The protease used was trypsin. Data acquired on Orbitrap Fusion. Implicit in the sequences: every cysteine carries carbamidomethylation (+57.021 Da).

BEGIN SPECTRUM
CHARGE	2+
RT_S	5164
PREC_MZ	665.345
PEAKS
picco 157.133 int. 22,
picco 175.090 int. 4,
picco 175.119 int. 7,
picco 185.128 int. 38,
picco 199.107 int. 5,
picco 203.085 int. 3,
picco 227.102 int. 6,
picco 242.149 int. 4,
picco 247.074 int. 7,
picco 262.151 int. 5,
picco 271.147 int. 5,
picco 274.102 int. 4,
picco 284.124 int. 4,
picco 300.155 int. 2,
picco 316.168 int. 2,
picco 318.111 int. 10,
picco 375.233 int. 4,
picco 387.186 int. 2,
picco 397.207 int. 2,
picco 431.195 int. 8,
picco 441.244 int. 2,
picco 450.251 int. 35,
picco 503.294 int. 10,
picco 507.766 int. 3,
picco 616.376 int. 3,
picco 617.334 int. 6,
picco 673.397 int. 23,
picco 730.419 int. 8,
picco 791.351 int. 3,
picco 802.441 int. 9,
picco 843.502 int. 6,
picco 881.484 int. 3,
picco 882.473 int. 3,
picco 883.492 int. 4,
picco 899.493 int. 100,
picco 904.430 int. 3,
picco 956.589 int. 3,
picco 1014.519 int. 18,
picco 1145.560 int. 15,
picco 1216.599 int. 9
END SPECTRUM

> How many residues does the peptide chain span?
The peptide is 12 residues long.

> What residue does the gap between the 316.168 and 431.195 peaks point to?
Spacing 115.027 -> aspartate (D), residue mass 115.027.

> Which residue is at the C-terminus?
Arginine [R].

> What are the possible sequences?
IAMDPEGIQLSR
Estimated probability: 99%

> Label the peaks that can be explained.
899.493: y8+ | 185.128: b2+ | 450.251: y8++ | 673.397: y6+ | 157.133: a2+ | 1014.519: y9+ | 1145.560: y10+ | 503.294: y4+ | 318.111: int AMD | 802.441: y7+ | 1216.599: y11+ | 431.195: b4+ | 175.119: y1+ | 247.074: int MD | 227.102: int PE | 262.151: y2+ | 199.107: int PE-CO | 375.233: y3+ | 175.090: int AM-CO | 284.124: int PEG | 242.149: int IQ | 882.473: y8-NH3+ | 203.085: int AM | 616.376: y5+ | 881.484: y8-H2O+ | 507.766: y9++ | 316.168: b3+ | 441.244: y8-H2O++ | 300.155: int EGI | 397.207: int PEGI

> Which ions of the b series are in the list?
b2, b3 and b4.